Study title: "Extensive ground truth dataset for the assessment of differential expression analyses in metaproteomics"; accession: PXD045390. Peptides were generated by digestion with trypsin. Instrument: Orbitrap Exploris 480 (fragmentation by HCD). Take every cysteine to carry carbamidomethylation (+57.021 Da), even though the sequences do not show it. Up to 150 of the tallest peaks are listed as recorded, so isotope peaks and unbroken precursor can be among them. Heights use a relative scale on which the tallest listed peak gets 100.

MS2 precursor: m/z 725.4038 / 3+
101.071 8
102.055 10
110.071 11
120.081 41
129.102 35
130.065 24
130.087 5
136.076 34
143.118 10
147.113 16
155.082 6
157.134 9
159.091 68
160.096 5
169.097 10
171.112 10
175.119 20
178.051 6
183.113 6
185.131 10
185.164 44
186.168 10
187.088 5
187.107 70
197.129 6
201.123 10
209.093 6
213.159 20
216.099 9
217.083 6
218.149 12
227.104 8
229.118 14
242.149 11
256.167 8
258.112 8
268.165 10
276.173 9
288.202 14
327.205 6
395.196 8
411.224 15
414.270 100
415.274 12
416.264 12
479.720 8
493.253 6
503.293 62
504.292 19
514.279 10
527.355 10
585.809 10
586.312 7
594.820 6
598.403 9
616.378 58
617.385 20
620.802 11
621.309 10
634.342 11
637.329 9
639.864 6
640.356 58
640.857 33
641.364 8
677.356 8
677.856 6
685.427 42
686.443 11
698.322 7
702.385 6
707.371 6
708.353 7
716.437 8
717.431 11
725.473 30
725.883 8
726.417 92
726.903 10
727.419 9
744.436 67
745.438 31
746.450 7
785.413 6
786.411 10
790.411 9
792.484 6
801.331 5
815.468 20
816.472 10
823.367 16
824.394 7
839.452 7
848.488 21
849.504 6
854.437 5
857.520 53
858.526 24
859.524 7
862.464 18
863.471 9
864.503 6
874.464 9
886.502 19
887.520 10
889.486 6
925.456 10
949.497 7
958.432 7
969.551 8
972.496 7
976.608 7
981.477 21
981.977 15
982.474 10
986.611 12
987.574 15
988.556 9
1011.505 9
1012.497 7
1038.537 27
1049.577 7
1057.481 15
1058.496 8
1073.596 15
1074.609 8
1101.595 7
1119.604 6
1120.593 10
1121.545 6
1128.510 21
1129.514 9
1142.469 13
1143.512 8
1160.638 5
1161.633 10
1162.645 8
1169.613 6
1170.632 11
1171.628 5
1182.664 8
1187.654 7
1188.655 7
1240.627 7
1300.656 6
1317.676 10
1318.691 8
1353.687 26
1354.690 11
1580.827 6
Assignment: LDFKPTIATNSELQLSQIR
Probability: 0.90
Also possible: none found
Modifications: none
Chemical formula: C96H160N26O31
Share of listed intensity explained: 28%
Backbone bonds with an ion: 14 of 18
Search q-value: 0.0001
Residues whose order the peaks leave open: L1-D2, F3-T6
Peak identities: 175.119 y1, 288.202 y2, 416.264 y3, 503.293 y4, 616.378 y5, 744.436 y6, 857.520 y7, 1073.596 y9, 1187.654 y10, 229.118 b2, 702.385 b6, 815.468 b7, 886.502 b8, 1101.595 b10, 594.820 b11^2+, 1317.676 b12, 1169.613 y10-18, 969.551 b9-18, 585.809 b11-18^2+, 1300.656 b12-17, 707.371 b13-17^2+, 201.123 a2, 327.205 internal-KPT, 101.071 immonium Q, 102.055 immonium E, 120.081 immonium F, 504.292 y4 isotope, 586.312 b11-18^2+ isotope, 617.385 y5 isotope, 745.438 y6 isotope, 816.472 b7 isotope, 858.526 y7 isotope, 859.524 y7 2nd isotope, 1188.655 y10 isotope